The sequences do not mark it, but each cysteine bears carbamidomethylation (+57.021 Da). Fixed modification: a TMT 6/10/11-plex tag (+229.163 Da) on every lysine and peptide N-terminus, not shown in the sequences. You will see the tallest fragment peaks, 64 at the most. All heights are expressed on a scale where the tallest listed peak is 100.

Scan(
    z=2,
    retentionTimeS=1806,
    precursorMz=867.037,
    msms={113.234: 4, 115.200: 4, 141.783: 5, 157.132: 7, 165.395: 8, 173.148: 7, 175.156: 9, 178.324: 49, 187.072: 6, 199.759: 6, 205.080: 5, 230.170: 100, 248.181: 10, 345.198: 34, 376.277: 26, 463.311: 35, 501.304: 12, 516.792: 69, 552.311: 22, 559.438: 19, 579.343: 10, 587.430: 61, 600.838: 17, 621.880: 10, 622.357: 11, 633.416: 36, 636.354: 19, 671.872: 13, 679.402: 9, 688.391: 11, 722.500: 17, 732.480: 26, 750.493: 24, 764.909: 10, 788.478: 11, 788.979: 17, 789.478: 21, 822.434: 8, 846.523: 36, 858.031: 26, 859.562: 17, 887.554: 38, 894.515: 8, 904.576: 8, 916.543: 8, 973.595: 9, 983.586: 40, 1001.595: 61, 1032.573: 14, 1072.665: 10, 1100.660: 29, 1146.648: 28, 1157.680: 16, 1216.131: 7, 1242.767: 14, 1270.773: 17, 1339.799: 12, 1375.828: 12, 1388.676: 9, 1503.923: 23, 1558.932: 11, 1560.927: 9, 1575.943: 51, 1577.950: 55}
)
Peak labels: 376.277 y1, 463.311 y2, 633.416 y4, 732.480 y5, 846.523 y6, 983.586 y7, 1146.648 y8, 587.430 b1, 750.493 b2, 887.554 b3, 1001.595 b4, 501.304 b4(2+), 1100.660 b5, 1157.680 b6, 579.343 b6(2+), 1270.773 b7, 679.402 b8(2+), 1339.799 b8-H2O, 559.438 a1, 722.500 a2, 859.562 a3, 973.595 a4, 1072.665 a5, 1242.767 a7, 858.031 prec-H2O(2+), 230.170 whole tag
First choice: KYHNVGLSK (99%)
PTMs: only the fixed ones
Chemical formula: C71[13C]12H136N17[15N]3O19
Calculated monoisotopic mass: 1732.0604 Da
Bond coverage: 8 of 8
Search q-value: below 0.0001
Source protein: Heterogeneous nuclear ribonucleoprotein D0 (HNRNPD, Q14103)
Protein positions: 243-251
Species: Homo sapiens
Measured neutral mass: 1732.059 Da
Order not fixed by the main ion series: none

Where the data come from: The sample is from Homo sapiens. The sample: material: cultured cells. Protein cleavage by trypsin. The spectra come from Orbitrap Fusion Lumos, and fragmentation was by HCD.